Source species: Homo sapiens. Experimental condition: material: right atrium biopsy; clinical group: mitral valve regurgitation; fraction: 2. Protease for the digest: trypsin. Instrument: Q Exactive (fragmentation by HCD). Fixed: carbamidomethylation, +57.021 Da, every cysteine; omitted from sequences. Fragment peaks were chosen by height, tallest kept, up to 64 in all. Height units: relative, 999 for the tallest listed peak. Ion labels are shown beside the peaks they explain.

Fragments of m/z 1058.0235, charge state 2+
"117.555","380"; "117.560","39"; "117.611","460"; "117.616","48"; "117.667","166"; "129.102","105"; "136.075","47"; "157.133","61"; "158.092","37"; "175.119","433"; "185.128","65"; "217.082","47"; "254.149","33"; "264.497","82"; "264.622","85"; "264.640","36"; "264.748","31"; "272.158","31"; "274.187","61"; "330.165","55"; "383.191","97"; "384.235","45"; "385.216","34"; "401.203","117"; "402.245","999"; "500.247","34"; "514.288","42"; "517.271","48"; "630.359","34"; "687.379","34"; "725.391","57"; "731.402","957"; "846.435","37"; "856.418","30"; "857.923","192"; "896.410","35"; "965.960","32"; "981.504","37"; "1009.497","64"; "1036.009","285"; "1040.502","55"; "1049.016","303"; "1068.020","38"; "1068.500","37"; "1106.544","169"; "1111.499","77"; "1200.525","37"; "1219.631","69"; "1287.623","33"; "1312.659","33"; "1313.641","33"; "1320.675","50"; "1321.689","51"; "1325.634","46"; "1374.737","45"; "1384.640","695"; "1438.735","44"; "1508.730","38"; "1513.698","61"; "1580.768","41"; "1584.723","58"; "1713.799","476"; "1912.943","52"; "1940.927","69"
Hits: not identified